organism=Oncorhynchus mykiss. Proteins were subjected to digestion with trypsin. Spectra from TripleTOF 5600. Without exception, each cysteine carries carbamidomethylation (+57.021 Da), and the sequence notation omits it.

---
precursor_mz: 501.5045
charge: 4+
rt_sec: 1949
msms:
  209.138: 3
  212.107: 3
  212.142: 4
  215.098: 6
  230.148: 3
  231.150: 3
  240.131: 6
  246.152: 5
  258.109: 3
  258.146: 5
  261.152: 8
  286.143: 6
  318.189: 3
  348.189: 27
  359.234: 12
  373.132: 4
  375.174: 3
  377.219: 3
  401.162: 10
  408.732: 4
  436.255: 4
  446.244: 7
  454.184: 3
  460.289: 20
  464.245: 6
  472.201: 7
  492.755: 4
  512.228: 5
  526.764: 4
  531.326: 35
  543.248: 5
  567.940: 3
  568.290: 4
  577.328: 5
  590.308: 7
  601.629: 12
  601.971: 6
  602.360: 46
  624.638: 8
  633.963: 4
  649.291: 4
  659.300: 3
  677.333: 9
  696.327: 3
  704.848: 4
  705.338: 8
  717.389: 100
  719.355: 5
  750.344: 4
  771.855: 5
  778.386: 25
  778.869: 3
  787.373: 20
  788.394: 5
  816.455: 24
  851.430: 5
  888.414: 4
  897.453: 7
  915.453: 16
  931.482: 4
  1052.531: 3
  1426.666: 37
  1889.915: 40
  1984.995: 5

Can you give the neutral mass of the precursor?
Take the m/z, subtract 1.00728, multiply what remains by 4, and you get 2001.989 Da.

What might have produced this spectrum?
LSTKFPNYHHTSEISGGK - 99%

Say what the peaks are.
ISG-H2O internal = 240.131 | ISG internal = 258.146 | y3 = 261.152 | y4 = 348.189 | TKF internal = 377.219 | STKF internal = 464.245 | y10++ = 526.764 | y15+++ = 567.940 | b5 = 577.328 | y6 = 590.308 | y16+++ = 601.629 | y7 = 677.333 | y13-NH3++ = 705.338 | b13++ = 771.855 | y8 = 778.386 | y14-NH3++ = 778.869 | y14++ = 787.373 | y15++ = 851.430 | y9-H2O = 897.453 | y9 = 915.453 | y10 = 1052.531 | y13 = 1426.666 | y17 = 1889.915

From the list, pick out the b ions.
b5 and b13.